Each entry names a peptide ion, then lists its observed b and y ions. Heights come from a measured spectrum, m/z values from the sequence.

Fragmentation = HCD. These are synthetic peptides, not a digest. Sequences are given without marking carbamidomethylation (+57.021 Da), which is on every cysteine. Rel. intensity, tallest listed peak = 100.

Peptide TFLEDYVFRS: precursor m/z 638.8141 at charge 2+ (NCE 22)
#1 106.05 1 "y1"
#2 249.12 100 "b2"
#3 262.15 10 "y2"
#4 362.21 28 "b3"
#5 409.22 21 "y3"
#6 458.21 1 "y7++"
#7 491.25 12 "b4"
#8 508.29 15 "y4"
#9 514.76 25 "y8++"
#10 586.29 24 "b9++"
#11 588.29 8 "y9++"
#12 606.28 6 "b5"
#13 671.35 15 "y5"
#14 769.34 4 "b6"
#15 786.38 30 "y6"
#16 868.41 4 "b7"
#17 915.42 45 "y7"
#18 1015.48 1 "b8"
#19 1028.50 65 "y8"
#20 1175.57 1 "y9"

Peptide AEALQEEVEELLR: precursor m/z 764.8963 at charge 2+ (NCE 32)
#1 175.12 14 "y1"
#2 201.09 66 "b2"
#3 272.12 100 "b3"
#4 288.20 8 "y2"
#5 385.21 13 "b4"
#6 401.29 12 "y3"
#7 513.27 4 "b5"
#8 530.33 17 "y4"
#9 572.80 3 "y9++"
#10 629.34 1 "y10++"
#11 642.31 3 "b6"
#12 659.37 32 "y5"
#13 758.44 33 "y6"
#14 771.35 2 "b7"
#15 887.48 45 "y7"
#16 1016.53 90 "y8"
#17 1144.58 68 "y9"
#18 1257.67 16 "y10"
#19 1328.71 13 "y11"

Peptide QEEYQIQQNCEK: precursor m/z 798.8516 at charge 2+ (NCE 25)
#1 147.11 7 "y1"
#2 258.11 24 "b2"
#3 276.16 5 "y2"
#4 387.15 29 "b3"
#5 436.19 14 "y3"
#6 524.25 5 "y8++"
#7 550.21 42 "b4"
#8 550.23 42 "y4"
#9 605.78 9 "y9++"
#10 670.30 3 "y10++"
#11 678.27 53 "b5"
#12 678.29 53 "y5"
#13 734.82 1 "y11++"
#14 791.36 13 "b6"
#15 806.35 100 "y6"
#16 919.42 80 "b7"
#17 919.43 80 "y7"
#18 1047.47 44 "b8"
#19 1047.49 44 "y8"
#20 1161.52 2 "b9"
#21 1210.55 35 "y9"
#22 1321.55 3 "b10"
#23 1339.59 33 "y10"
#24 1450.59 2 "b11"
#25 1468.64 3 "y11"

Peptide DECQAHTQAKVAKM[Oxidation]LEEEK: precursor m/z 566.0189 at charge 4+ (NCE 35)
#1 147.11 100 "y1"
#2 245.08 98 "b2"
#3 276.16 71 "y2"
#4 397.68 4 "y6++"
#5 405.11 19 "b3"
#6 405.20 23 "y3"
#7 461.73 12 "y7++"
#8 507.60 7 "y13+++"
#9 534.24 20 "y4"
#10 546.78 17 "y9++"
#11 553.29 27 "y14+++"
#12 576.97 28 "y15+++"
#13 610.83 8 "y10++"
#14 619.66 11 "y16+++"
#15 646.35 27 "y11++"
#16 647.32 36 "y5"
#17 673.00 80 "y17+++"
#18 760.90 31 "y13++"
#19 794.36 17 "y6"
#20 829.43 17 "y14++"
#21 864.95 15 "y15++"
#22 922.46 9 "y7"
#23 993.49 14 "y8"
#24 1092.56 6 "y9"

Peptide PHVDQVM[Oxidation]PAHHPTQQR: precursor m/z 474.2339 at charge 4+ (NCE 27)
#1 175.12 2 "y1"
#2 235.12 5 "b2"
#3 289.14 4 "b5++"
#4 315.17 8 "y5++"
#5 338.67 8 "b6++"
#6 357.85 4 "y9+++"
#7 383.70 3 "y6++"
#8 406.86 6 "y10+++"
#9 412.19 11 "b7++"
#10 431.24 2 "y3"
#11 439.89 3 "y11+++"
#12 449.21 4 "b4"
#13 452.23 8 "y7++"
#14 487.75 4 "y8++"
#15 536.28 100 "y9++"
#16 553.94 2 "y14+++"
#17 577.27 23 "b5"
#18 599.63 3 "y15+++"
#19 609.79 22 "y10++"
#20 629.34 11 "y5"
#21 659.33 4 "y11++"
#22 676.34 24 "b6"

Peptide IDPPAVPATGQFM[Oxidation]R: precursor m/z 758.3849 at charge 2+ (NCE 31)
#1 175.12 5 "y1"
#2 229.12 3 "b2"
#3 326.17 2 "b3"
#4 423.22 1 "b4"
#5 462.22 7 "y8++"
#6 494.26 2 "b5"
#7 511.76 1 "y9++"
#8 593.33 23 "b6"
#9 595.80 5 "y11++"
#10 644.33 100 "y12++"
#11 654.30 2 "y5"
#12 755.35 2 "y6"
#13 826.39 3 "y7"
#14 923.44 89 "y8"
#15 1022.51 6 "y9"
#16 1093.55 5 "y10"
#17 1190.60 12 "y11"
#18 1287.65 1 "y12"